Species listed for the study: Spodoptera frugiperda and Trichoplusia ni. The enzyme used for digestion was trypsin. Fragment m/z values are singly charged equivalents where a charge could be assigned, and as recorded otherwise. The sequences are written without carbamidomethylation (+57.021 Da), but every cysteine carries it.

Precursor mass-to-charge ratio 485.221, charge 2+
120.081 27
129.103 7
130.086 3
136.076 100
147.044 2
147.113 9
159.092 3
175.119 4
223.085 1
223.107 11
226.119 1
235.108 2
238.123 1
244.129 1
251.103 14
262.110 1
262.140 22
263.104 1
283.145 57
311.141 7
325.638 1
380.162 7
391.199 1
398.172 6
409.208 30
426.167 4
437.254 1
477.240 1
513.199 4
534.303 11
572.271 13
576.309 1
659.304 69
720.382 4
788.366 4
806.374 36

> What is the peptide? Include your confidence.
YFSYFDK (confidence 99%)

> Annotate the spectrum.
m/z 120.081: F immonium
m/z 129.103: y1-H2O
m/z 130.086: y1-NH3
m/z 136.076: Y immonium
m/z 147.113: y1
m/z 223.107: internal SY-CO
m/z 235.108: internal FS
m/z 244.129: y2-H2O
m/z 251.103: internal SY
m/z 262.140: y2
m/z 263.104: internal FD
m/z 283.145: a2
m/z 311.141: b2
m/z 380.162: b3-H2O
m/z 391.199: y3-H2O
m/z 398.172: b3
m/z 409.208: y3
m/z 426.167: internal YFD
m/z 513.199: internal SYFD
m/z 572.271: y4
m/z 659.304: y5
m/z 788.366: y6-H2O
m/z 806.374: y6

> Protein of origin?
Protein disulfide-isomerase A5 (LOC113493919, A0A7E5VHF2, Trichoplusia ni), residues 486 to 492.

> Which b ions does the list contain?
b2 and b3.

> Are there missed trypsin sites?
None present.

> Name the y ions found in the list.
y1, y2, y3, y4, y5 and y6.